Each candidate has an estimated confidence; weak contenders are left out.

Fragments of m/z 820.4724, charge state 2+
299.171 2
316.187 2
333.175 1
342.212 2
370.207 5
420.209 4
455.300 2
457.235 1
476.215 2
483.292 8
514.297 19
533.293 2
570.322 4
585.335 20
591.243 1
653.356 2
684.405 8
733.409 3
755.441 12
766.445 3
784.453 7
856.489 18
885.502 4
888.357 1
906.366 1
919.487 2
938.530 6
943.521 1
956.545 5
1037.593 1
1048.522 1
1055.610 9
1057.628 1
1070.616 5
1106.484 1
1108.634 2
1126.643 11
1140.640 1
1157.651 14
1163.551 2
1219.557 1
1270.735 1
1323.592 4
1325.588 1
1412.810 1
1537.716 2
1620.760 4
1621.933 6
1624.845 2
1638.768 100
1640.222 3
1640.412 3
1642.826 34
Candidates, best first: {"GVAAAISK[hydroxyisobutyryl]TAVAPIER": 0.90}
Chemical formula: C72H126N20O23
Calculated monoisotopic mass: 1638.9305 Da
Matched intensity: 49%
Protein's organism: Mus musculus
Measured neutral mass: 1638.930 Da
Peptide ends: one end was not made by the enzyme
Order not shown by the fragments: G1-A3, P13-E15
Matched peaks:
514.30  y(4)
585.34  y(5)
684.41  y(6)
755.44  y(7)
856.49  y(8)
1070.62  y(9)
1157.65  y(10)
1270.74  y(11)
1412.81  y(13)
299.17  b(4)
370.21  b(5)
483.29  b(6)
570.32  b(7)
784.45  b(8)
885.50  b(9)
956.55  b(10)
1055.61  b(11)
1126.64  b(12)
733.41  b(15)^2
766.45  b(8)-H2O
938.53  b(10)-H2O
1037.59  b(11)-H2O
1108.63  b(12)-H2O
342.21  a(5)
455.30  a(6)
316.19  int K[hydroxyisobutyryl]T

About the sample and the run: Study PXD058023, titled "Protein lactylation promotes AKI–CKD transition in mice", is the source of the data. The biological material was derived from Mus musculus. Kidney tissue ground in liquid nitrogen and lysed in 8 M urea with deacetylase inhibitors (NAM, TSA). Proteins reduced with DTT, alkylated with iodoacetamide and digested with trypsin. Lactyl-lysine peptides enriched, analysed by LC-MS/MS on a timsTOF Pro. Protease used: trypsin. Instrument: timsTOF Pro. These are deconvoluted peaks, so an ion of higher charge, the precursor included, can appear at its 1+ m/z.